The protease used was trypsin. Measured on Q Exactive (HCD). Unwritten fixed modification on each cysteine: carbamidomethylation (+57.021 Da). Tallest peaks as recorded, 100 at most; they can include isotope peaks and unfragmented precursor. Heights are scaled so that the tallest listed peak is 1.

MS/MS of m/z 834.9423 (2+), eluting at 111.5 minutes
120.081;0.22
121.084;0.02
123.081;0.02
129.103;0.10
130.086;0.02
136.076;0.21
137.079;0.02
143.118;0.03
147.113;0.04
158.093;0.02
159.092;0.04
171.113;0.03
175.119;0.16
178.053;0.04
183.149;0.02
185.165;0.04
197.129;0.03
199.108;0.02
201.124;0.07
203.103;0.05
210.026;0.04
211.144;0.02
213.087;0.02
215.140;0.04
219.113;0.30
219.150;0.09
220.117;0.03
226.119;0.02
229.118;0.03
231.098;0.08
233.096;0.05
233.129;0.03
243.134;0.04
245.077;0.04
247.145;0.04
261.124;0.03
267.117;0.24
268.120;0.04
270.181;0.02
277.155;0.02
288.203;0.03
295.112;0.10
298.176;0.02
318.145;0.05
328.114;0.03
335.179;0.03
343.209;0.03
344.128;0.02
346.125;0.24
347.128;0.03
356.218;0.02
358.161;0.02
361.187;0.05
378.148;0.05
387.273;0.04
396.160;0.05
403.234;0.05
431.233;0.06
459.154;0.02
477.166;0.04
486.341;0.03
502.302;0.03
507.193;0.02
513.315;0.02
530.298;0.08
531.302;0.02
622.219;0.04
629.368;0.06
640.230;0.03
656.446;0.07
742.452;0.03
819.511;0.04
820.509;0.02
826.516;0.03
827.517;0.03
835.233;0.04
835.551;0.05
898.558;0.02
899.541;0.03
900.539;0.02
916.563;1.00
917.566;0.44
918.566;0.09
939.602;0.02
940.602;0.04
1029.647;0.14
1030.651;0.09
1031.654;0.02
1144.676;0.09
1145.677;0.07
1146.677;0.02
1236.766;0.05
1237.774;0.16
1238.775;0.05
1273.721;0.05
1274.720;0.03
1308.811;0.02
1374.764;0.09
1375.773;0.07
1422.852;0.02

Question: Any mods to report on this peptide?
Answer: Modifications to report: none.

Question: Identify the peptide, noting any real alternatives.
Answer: YMTEDIPYGLVVIR
Certainty: 99%

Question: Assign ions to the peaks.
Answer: 175.119 y1+, 288.203 y2+, 387.273 y3+, 486.341 y4+, 656.446 y6+, 819.511 y7+, 916.563 y8+, 1029.647 y9+, 1144.676 y10+, 1273.721 y11+, 1374.764 y12+, 295.112 b2+, 396.160 b3+, 640.230 b5+, 158.093 y1-NH3+, 899.541 y8-NH3+, 378.148 b3-H2O+, 507.193 b4-H2O+, 622.219 b5-H2O+, 267.117 a2+, 143.118 internal GL-CO, 171.113 internal GL, 183.149 internal IP-CO, 201.124 internal DI-CO, 203.103 internal TE-CO, 211.144 internal IP, 213.087 internal TE-H2O, 229.118 internal DI, 231.098 internal TE, 233.096 internal MT, 233.129 internal PY-CO, 245.077 internal ED, 261.124 internal PY, 270.181 internal GLV, 318.145 internal PYG, 328.114 internal TED-H2O, 346.125 internal TED, 358.161 internal EDI, 431.233 internal IPYG, 477.166 internal MTED, 530.298 internal PYGLV, 629.368 internal PYGLVV, 136.076 imm Y, 137.079 imm Y isotope, 268.120 a2+ isotope, 347.128 internal TED isotope, 531.302 internal PYGLV isotope, 820.509 y7+ isotope, 900.539 y8-NH3+ isotope, 917.566 y8+ isotope, 918.566 y8+ 2nd isotope, 1030.651 y9+ isotope, 1031.654 y9+ 2nd isotope, 1145.677 y10+ isotope, 1146.677 y10+ 2nd isotope, 1274.720 y11+ isotope, 1375.773 y12+ isotope

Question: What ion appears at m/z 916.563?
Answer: The peak at m/z 916.563 is the ion y8+, which here means the last 8 residues (PYGLVVIR), charge 1+.